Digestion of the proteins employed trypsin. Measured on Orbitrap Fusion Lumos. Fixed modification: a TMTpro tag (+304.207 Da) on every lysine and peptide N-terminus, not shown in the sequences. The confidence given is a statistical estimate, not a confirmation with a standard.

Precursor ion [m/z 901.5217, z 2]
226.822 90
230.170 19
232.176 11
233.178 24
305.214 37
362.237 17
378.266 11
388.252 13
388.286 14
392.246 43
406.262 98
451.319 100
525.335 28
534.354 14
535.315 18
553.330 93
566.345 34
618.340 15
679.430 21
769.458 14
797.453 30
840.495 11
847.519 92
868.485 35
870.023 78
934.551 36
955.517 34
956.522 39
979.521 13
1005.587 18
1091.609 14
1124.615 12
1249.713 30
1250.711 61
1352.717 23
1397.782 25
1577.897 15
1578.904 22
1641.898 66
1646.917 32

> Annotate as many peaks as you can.
451.319 y1
406.262 b1
553.330 b2
847.519 y5
956.522 b6 iso1
305.214 tag ion
934.551 y6
868.485 b5
566.345 y2
955.517 b6
1249.713 y9
797.453 b4
525.335 a2
679.430 y3
535.315 b2-H2O
1005.587 y7
769.458 a4
378.266 a1
840.495 a5

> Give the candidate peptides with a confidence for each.
TFPFASPALDK
Confidence in the match: 0.99

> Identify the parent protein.
Large ribosomal subunit protein bL19 (rplS, Q6ML99), residues 76 to 86.